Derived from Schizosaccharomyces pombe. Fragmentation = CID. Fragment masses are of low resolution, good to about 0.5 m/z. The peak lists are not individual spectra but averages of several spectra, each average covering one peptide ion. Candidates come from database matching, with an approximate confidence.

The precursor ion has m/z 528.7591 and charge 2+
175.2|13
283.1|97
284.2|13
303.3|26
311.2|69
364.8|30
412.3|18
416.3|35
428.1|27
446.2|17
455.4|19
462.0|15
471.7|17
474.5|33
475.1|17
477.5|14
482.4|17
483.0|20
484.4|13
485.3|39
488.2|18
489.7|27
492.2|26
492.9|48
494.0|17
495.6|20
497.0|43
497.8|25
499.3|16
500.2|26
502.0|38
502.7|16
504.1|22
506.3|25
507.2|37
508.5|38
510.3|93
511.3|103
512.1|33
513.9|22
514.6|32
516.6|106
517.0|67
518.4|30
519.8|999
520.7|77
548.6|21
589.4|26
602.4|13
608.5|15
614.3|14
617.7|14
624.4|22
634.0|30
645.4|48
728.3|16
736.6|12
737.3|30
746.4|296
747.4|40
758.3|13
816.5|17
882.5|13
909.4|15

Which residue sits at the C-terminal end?
R = arginine.

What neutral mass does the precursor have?
Neutral mass: 1055.504 Da; formula: (m/z − 1.00728) × 2.

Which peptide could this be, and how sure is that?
{"FYTNDIQR": "99%"}

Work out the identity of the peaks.
283.1 (a2), 303.3 (y2), 311.2 (b2), 416.3 (y3), 519.8 (precursor-H2O++), 624.4 (b5-NH3), 645.4 (y5), 737.3 (b6-NH3), 746.4 (y6), 747.4 (y6 iso1)

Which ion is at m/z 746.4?
m/z 746.4 is assigned as y6, that is, the last 6 residues (TNDIQR), charge 1+.

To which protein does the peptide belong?
Pre-mRNA-splicing factor cdc5 (cdc5, P39964), residues 656 to 663.

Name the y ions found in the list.
y2, y3, y5 and y6.